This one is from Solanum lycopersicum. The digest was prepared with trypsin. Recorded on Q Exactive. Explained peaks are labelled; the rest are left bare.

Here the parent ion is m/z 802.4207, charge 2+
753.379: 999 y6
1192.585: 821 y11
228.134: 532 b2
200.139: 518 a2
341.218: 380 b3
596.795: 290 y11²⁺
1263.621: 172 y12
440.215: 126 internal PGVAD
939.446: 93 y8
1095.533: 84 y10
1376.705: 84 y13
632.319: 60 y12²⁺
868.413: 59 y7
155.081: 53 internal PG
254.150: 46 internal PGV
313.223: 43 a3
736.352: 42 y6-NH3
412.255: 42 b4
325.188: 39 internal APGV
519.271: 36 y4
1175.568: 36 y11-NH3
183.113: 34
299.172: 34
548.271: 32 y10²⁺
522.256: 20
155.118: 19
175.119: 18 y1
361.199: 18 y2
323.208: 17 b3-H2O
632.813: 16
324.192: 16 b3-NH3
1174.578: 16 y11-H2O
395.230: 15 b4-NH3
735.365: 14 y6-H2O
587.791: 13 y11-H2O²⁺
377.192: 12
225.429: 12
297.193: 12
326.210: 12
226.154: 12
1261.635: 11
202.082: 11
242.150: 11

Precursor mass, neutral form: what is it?
Evaluating 2 × (m/z − 1.00728) gives 1602.827 Da.

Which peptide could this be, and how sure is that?
NILAPGVADPHGTWR (99%)

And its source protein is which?
Pectin acetylesterase (A0A3Q7HJU0), residues 398 to 412.

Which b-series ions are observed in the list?
b2, b3 and b4.